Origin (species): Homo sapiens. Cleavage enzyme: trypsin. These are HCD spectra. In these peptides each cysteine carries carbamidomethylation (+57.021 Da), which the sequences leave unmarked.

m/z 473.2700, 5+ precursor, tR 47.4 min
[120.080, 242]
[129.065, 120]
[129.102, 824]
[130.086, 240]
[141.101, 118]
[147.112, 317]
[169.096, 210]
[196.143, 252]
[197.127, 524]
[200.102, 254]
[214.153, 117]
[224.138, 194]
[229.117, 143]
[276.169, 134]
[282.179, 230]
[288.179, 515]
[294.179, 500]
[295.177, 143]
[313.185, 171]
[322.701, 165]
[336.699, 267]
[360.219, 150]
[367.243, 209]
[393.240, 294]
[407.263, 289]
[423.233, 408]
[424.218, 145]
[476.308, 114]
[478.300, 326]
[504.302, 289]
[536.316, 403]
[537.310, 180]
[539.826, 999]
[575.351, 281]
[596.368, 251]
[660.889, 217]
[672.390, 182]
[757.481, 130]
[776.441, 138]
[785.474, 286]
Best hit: QLAQIKEMVELPLRHPALFK selected as M+1
Certainty: toss-up
Alternatives: QLAQ[+0.9840]IKEMVELPLRHPALFK - long shot
Deamidation and a 13C precursor both add about 1 Da.
Protein: Transitional endoplasmic reticulum ATPase (VCP, P55072) | Location: 212-231 | Observed mass: 2361.314 Da (M+1 peak)
Fragment matches (best match): [(539.826, "y9++"), (129.102, "y1-H2O"), (288.179, "y5++"), (294.179, "y2"), (423.233, "b4-H2O"), (536.316, "b5-H2O"), (478.300, "y4"), (147.112, "y1"), (504.302, "internal PLRH"), (407.263, "y3"), (575.351, "y5"), (200.102, "internal AQ"), (596.368, "y10++"), (120.080, "imm F"), (130.086, "y1-NH3"), (282.179, "internal PAL"), (660.889, "y11++"), (169.096, "internal PA"), (367.243, "internal PLR"), (224.138, "b2-H2O"), (672.390, "internal PLRHPA"), (313.185, "b3"), (360.219, "y9+++"), (424.218, "b4-NH3"), (229.117, "internal VE"), (295.177, "b3-H2O"), (276.169, "y2-H2O"), (141.101, "internal PA-CO"), (214.153, "a2")]